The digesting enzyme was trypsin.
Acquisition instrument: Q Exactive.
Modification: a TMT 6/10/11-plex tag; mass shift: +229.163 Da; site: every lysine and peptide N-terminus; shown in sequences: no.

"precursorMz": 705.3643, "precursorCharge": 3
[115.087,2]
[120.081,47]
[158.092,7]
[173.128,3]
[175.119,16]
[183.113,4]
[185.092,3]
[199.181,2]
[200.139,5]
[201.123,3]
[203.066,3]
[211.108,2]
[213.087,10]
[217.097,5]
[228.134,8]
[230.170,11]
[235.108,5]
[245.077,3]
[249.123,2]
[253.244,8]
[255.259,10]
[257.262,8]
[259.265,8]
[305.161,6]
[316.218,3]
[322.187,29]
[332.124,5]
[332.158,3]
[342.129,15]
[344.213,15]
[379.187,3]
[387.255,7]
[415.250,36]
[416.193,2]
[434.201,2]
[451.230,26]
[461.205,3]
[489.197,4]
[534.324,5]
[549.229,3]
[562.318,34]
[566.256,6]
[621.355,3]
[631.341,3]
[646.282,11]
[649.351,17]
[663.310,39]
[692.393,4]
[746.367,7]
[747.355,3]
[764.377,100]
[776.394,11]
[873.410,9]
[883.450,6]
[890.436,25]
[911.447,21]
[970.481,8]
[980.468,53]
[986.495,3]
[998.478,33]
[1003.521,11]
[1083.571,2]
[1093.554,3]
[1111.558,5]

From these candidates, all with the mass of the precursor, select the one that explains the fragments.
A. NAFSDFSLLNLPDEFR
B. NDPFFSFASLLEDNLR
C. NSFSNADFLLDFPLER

Option A: NAFSDFSLLNLPDEFR. Matches among the b and y ions: 17 for A, 2 for B and 3 for C.

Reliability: confident, 99%
Peaks accounted for:
120.08,imm. F
158.09,y1-NH3
173.13,internal SL-CO
175.12,y1
183.11,internal SL-H2O
185.09,internal PD-CO
200.14,internal LN-CO
201.12,internal SL
203.07,internal SD
213.09,internal PD
217.10,internal FS-H2O
228.13,internal LN
230.17,whole tag
235.11,internal FS
245.08,internal DE
305.16,y2-NH3
316.22,a1
322.19,y2
332.16,y5++
342.13,internal PDE
344.21,b1
387.26,a2
415.25,b2
434.20,y3-NH3
451.23,y3
489.20,internal PDEF
534.32,a3
549.23,y4-NH3
562.32,b3
566.26,y4
621.36,a4
631.34,b4-H2O
646.28,y5-NH3
649.35,b4
663.31,y5
746.37,b5-H2O
747.36,b5-NH3
764.38,b5
776.39,y6
873.41,y7-NH3
883.45,a6
890.44,y7
911.45,b6
970.48,a7
980.47,b7-H2O
986.50,y8-NH3
998.48,b7
1003.52,y8
1083.57,a8
1093.55,b8-H2O
1111.56,b8